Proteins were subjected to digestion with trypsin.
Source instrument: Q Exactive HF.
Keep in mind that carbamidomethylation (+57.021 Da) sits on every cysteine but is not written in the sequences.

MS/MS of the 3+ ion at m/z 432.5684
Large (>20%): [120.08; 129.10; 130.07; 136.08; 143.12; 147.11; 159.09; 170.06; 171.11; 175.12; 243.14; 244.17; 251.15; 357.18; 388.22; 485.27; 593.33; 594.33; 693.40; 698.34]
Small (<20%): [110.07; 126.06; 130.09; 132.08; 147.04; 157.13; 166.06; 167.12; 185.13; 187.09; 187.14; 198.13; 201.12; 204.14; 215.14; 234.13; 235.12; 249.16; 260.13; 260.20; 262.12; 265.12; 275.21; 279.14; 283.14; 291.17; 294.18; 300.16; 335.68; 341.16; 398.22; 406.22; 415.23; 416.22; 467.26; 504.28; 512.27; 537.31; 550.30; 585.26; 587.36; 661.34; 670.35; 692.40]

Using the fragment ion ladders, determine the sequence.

For the precursor at m/z 432.5684 in charge state 3+, the neutral mass is 1294.683 Da.

Beginning at water plus a proton (19.018), read the y ions from the C-terminus:
y1 147.11: +128.09 = K
y2 204.14: +57.03 = G
y3 291.17: +87.03 = S
y4 388.22: +97.05 = P
y5 485.27: +97.05 = P
Mass difference, last y ion to MH+: 810.42 = a gap that this step does not resolve

Start at 1.007 (a proton) and follow the b series from the N-terminus:
b2 251.15: +250.14 = maybe H + L/I; order not shown
b3 398.22: +147.07 = F
b4 512.27: +114.05 = N
b5 698.34: +186.07 = W

b 698.34 plus y 485.27 differs from the neutral mass plus two protons by 113.09 = L/I

So far the sequence reads [250.14 Da]FNWLPPSGK, with masses in place of the unread parts. Any L could be I.

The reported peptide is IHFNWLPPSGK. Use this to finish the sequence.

Gap 250.14 -> IH (250.143)
The peptide's calculated mass is 1294.682 Da.

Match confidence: 99%
Ions assigned:
485.27	y5
129.10	y1-H2O
388.22	y4
120.08	immonium F
159.09	immonium W
147.11	y1
251.15	b2
698.34	b5
243.14	y5 2+
110.07	immonium H
512.27	b4
398.22	b3
670.35	a5
130.09	y1-NH3
291.17	y3
204.14	y2
467.26	y5-H2O
341.16	b5-NH3 2+
406.22	b6 2+
585.26	int(HFNW)